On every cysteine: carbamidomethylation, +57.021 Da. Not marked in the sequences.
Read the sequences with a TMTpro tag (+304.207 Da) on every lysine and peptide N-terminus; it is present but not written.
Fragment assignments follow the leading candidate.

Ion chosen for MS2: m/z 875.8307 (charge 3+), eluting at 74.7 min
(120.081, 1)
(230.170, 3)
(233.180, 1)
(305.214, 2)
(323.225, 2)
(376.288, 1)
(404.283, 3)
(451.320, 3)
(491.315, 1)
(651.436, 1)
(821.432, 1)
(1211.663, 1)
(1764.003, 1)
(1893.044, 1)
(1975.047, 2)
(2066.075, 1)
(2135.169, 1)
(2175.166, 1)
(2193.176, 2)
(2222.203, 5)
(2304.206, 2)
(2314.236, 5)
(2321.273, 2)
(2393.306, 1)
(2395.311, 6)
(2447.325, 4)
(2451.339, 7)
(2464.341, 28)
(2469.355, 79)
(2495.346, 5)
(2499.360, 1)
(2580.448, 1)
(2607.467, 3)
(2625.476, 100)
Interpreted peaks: 305.214 [intact tag] | 376.288 [a1] | 404.283 [b1] | 451.320 [y1] | 491.315 [b2] | 651.436 [y3] | 1764.003 [y10] | 1893.044 [y11] | 1975.047 [b12] | 2135.169 [y13] | 2175.166 [b14] | 2222.203 [y14] | 2625.476 [precursor]
Best hit: VSIEETVAKEEESLK and a sodium ion in place of a proton (+21.982 Da), position not fixed by the fragments (possible, 40%); alternatively something else (possible, 60%)
Neutral mass: 2624.470 Da

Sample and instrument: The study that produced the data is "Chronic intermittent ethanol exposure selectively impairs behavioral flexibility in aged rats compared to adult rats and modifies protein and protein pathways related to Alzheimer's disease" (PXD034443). The origin of the sample is Rattus norvegicus. Recorded for this sample: material: hippocampus; time: young adult (8 weeks old at start); tmt mix: ethanol gavage and water gavage rats; fraction: 21. Proteolysis: trypsin. Acquisition was done on Q Exactive HF.